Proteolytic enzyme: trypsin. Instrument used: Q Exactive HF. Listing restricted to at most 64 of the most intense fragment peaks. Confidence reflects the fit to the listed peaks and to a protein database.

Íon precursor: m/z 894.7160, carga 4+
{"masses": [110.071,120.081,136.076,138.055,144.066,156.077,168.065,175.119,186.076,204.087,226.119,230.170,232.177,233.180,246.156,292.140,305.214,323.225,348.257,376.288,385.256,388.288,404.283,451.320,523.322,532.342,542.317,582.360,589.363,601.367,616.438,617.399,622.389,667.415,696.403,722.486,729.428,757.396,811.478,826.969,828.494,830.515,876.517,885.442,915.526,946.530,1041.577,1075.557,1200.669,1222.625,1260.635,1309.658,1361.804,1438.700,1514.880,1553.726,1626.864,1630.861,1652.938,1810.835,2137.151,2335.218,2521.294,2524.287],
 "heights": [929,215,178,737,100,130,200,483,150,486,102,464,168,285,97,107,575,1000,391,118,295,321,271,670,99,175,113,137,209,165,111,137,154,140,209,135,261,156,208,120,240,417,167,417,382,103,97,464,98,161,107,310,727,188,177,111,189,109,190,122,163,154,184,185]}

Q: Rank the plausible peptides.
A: [TMTpro]-VQGPENK[TMTpro]PGHLEQDESFC[Carbamidomethyl]SVQLELAR
Confidence in the match: secure

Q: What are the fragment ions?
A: 175.119 -> y1, 246.156 -> y2, 601.367 -> y5, 729.428 -> y6, 828.494 -> y7, 915.526 -> y8, 1075.557 -> y9, 1222.625 -> y10, 1309.658 -> y11, 1438.700 -> y12, 1553.726 -> y13, 1810.835 -> y15, 404.283 -> b1, 532.342 -> b2, 589.363 -> b3, 1361.804 -> b7, 1652.938 -> b10, 826.969 -> b10++, 376.288 -> a1, 292.140 -> internal PGH, 110.071 -> immonium H, 120.081 -> immonium F, 305.214 -> tag ion

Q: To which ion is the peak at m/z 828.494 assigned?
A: m/z 828.494 represents y7, namely the last 7 residues (VQLELAR), charge 1+.

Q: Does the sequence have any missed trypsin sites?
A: Zero.